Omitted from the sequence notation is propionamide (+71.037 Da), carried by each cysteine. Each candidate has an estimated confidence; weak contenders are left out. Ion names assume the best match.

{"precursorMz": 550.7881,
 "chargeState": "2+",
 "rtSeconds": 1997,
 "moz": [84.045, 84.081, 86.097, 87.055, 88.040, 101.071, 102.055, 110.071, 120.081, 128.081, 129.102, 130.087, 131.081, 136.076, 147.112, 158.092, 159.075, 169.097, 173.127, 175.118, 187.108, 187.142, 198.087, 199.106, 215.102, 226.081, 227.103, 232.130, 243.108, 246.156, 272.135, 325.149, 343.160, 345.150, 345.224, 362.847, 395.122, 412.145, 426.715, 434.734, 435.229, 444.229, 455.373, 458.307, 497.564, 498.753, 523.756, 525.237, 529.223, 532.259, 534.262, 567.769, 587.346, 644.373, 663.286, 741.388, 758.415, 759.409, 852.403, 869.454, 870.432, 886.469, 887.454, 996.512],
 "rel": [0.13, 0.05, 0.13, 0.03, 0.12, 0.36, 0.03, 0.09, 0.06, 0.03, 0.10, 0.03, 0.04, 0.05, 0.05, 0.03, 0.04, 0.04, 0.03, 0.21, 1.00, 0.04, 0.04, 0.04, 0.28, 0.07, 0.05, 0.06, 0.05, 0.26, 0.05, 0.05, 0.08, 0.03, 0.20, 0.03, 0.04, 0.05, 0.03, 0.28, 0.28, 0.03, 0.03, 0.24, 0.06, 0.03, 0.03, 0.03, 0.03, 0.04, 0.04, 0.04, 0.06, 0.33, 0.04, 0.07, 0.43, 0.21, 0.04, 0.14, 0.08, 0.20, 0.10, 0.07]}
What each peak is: 187.108 a2, 758.415 y7, 101.071 imm(Q), 644.373 y6, 215.102 b2, 434.734 y8-H2O++, 435.229 y8-NH3++, 246.156 y2, 458.307 y4, 175.118 y1, 345.224 y3, 886.469 y8, 869.454 y8-NH3, 86.097 imm(L/I), 84.045 imm(E-H2O), 88.040 a1, 343.160 b3, 741.388 y7-NH3, 587.346 y5, 243.108 internal QN, 325.149 b3-H2O, 158.092 y1-NH3, 102.055 imm(E), 87.055 imm(N)
Best hit: DVQNGELVAR
Reliability: confident
Could also be: nothing close
PTMs: none
Elemental formula: C45H77N15O17
Error: -0.5 ppm
Explained intensity: 71%
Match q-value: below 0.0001
Protein: NADP-retinol dehydrogenase (RDH11, A0AAA9T8I6)
Location: 191-200
Protein's organism: Bos taurus
Observed mass: 1099.562 Da

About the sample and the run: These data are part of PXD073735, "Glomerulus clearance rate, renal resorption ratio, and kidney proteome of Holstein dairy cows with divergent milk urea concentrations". Source organism: Bos taurus. Sample details: strain: German Holstein; material: kidney cortex and medulla; medium: total mixed ration, 15% crude protein. The sample was digested using trypsin. Acquisition was done on Q Exactive HF.